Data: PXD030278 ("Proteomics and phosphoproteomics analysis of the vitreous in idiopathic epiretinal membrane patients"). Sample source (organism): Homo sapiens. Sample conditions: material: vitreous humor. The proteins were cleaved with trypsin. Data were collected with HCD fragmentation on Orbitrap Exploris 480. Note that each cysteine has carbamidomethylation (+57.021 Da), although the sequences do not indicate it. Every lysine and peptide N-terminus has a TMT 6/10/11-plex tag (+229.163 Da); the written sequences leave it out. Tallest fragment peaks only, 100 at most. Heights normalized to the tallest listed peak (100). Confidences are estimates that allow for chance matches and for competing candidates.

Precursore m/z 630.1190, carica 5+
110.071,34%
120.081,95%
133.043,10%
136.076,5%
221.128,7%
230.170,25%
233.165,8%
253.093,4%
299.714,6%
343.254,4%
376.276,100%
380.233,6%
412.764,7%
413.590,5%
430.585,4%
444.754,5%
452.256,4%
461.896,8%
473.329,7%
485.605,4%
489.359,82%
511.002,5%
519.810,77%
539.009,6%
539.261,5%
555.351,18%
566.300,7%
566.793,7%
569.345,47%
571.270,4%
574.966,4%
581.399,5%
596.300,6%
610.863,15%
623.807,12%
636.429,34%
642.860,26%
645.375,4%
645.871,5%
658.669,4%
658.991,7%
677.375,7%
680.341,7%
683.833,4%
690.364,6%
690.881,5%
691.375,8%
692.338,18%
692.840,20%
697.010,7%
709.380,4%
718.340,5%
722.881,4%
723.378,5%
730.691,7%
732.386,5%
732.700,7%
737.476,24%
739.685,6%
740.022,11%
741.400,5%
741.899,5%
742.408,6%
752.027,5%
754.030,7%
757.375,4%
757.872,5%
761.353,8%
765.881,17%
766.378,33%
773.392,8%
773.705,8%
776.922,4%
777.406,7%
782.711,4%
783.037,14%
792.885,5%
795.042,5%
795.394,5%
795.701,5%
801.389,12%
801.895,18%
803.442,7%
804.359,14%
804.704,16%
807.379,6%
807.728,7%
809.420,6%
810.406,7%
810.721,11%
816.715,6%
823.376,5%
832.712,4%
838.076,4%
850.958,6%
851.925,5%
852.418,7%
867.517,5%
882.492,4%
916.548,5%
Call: LVRPEVDVM(+15.99)CTAFHDNEETFLK with a sodium ion in place of a proton (+21.982 Da); the site is not settled (fairly high)
Protein: Albumin (ALB, P02768)
Neutral mass: 3145.559 Da
Ion assignments:
376.28,y1
120.08,F immonium
489.36,y2
519.81,b7^2+
569.35,b8^2+
636.43,y3
110.07,H immonium
642.86,b9^2+
230.17,cleaved tag
737.48,y4
692.84,y9^2+ isotope
801.90,y11^2+ isotope
692.34,y9^2+
765.88,y10^2+
623.81,y8^2+
801.39,y11^2+
133.04,C(cam) immonium
773.39,b11^2+
461.90,y9^3+
566.30,y7^2+
412.76,b5^2+
299.71,b3^2+
723.38,b10^2+ isotope
851.93,y12^2+
581.40,b3-17
444.75,y5^2+
792.89,y11-17^2+
683.83,y9-17^2+
722.88,b10^2+
253.09,int HD
343.25,b1